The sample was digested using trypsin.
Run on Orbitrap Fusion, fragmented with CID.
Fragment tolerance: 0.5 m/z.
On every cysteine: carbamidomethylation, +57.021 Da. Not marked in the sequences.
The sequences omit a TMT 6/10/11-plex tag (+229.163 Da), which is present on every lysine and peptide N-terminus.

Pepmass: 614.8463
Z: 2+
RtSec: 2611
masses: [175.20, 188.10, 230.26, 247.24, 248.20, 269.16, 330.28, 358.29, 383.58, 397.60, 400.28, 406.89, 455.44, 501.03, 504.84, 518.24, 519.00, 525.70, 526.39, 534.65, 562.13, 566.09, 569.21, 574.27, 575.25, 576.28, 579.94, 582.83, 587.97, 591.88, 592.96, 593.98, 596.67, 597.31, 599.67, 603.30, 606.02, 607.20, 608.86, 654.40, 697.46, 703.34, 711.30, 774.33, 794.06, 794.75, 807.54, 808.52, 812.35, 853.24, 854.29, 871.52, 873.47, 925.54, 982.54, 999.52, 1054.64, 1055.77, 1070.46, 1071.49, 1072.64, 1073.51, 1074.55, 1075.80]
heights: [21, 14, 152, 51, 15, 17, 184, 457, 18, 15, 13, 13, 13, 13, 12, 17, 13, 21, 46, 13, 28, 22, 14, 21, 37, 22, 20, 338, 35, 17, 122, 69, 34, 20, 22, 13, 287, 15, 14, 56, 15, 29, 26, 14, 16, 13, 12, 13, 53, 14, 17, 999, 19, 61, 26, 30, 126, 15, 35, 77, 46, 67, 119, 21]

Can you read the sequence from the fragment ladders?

Precursor (2+) at m/z 614.8463: neutral mass 1227.678 Da.

y ladder, read from the C-terminal end, beginning with water plus a proton (19.018):
y1 175.20: +156.18 = R
y ion 575.25: +400.05 = a stretch that the mass alone does not identify
y ion 703.34: +128.09 = Q
y ion 871.52: +168.18 = possibly A + P (order not shown)
Intact peptide (MH+) less the final y ion: 357.17 = Q with the terminal +229.16

b-ion series, N-terminus onward, starting at 1.007 (a proton):
b1 358.29: +357.28 = Q with the terminal +229.16
b3 526.39: +168.10 = possibly A + P (order not shown)
b4 654.40: +128.01 = Q
b5 711.30: +56.90 = G
b6 812.35: +101.05 = T
b7 925.54: +113.19 = L/I
b8 1054.64: +129.10 = E
Gap between the last b ion and the whole peptide (MH+, less water): 156.03 = R

Partial sequence: Q[168.10 Da]QGTLER. L is written for L/I.

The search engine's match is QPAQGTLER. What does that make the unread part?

- PA: calculated 168.090, observed 168.10
Whole peptide: calculated 1227.677 Da, measured 1227.678.

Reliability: 99%
Marked peaks:
175.20: y1
575.25: y5
703.34: y6
871.52: y8
358.29: b1
526.39: b3
654.40: b4
711.30: b5
812.35: b6
925.54: b7
1054.64: b8
330.28: a1
606.02: prec-H2O++
1055.77: b8 isotope